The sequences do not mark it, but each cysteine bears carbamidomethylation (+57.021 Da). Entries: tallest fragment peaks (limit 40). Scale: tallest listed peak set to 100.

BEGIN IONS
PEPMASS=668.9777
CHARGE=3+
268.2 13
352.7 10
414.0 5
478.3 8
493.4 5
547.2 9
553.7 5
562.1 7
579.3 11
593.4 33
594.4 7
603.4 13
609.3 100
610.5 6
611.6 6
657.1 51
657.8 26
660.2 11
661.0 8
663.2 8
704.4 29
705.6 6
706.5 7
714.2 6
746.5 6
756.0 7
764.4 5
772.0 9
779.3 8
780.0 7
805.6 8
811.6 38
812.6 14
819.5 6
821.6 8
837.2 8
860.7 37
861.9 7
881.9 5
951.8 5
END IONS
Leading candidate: ERPLSAQSNT[+79.9663]HPELM[+15.9949]AK (0.35); or ERPLS[+79.9663]AQSNTHPELM[+15.9949]AK (0.30); or ERPLSAQS[+79.9663]NTHPELM[+15.9949]AK (0.25)
Peak labels under the best match:
b2-18	268.2
y6(2+)	352.7
y4	478.3
y16-98(3+)	593.4
y10-18(2+)	603.4
y6	704.4
y6 13C	705.6
y13-98(2+)	706.5
b14-98(2+)	772.0
y15-98(2+) or y14(2+)	811.6
y15(2+)	860.7

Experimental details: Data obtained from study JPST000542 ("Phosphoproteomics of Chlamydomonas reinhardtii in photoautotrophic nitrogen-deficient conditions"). Recorded for this sample: organism: Chlamydomonas reinhardtii; material: cells; genotype: tar1-1 mutant; medium: photoautotrophic, nitrogen-deficient, air with 5% CO2. The protein sample was treated with trypsin for digestion. Note that the instrument was LTQ Orbitrap. Expect fragment mass errors of up to 0.5 m/z.